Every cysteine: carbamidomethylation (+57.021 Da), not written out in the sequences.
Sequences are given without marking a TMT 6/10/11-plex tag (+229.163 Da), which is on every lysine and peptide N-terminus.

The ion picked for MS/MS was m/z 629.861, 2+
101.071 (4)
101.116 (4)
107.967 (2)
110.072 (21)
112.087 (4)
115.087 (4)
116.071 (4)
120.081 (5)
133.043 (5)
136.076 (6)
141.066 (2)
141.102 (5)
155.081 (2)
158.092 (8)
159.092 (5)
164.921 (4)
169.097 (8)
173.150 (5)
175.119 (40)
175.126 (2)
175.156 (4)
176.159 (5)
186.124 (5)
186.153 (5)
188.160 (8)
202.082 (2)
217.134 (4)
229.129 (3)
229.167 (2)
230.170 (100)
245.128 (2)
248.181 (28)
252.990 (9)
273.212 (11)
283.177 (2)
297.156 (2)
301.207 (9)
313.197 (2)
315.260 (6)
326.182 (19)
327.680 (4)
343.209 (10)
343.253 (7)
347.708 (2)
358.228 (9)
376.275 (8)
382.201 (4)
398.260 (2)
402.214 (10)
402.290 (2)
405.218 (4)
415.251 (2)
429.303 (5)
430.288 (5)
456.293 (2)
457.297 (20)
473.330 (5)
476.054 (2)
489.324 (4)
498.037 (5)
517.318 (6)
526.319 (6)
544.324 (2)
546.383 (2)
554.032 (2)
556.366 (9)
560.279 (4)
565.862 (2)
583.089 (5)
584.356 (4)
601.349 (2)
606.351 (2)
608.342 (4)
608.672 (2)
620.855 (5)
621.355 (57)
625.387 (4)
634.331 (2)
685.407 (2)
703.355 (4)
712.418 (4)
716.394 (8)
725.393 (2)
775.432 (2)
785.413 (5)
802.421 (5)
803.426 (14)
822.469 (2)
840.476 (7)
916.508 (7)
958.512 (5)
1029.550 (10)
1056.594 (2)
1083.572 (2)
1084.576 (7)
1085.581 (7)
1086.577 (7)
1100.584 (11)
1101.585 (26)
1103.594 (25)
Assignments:
175.119  y_1+
343.209  y_3+
456.293  y_4+
703.355  y_6+
802.421  y_7+
958.512  y_9+
301.207  b_1+
358.228  b_2+
457.297  b_3+
556.366  b_4+
716.394  b_5+
803.426  b_6+
916.508  b_7+
158.092  y_1-NH3+
229.129  y_2-NH3+
326.182  y_3-NH3+
785.413  b_6-H2O+
273.212  a_1+
429.303  a_3+
775.432  a_6+
620.855  parent-H2O++
112.087  R-NH3 immonium
133.043  C(cam) immonium
230.170  whole tag
Best match: AGVVCSLPAR, high
Chemical formula: C51[13C]4H96N15[15N]O15S
Calculated monoisotopic mass: 1257.7066 Da
Share of listed intensity explained: 41%
Cleavages seen: 8 of 9
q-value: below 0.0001
Source protein: DNA helicase MCM8 (Mcm8, Q9CWV1)
Residues: 537-546
Residues the ladder does not order: P8-A9

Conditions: Species: Mus musculus. Experimental condition: material: CD4+ T cell blasts; extract: streptavidin affinity purification; mixed: p110δ-AviTag vs control pull-down, unstimulated vs TCR-stimulated. Enzymatic digestion was performed using trypsin. Mass spectrometer Q Exactive Plus, fragmentation HCD.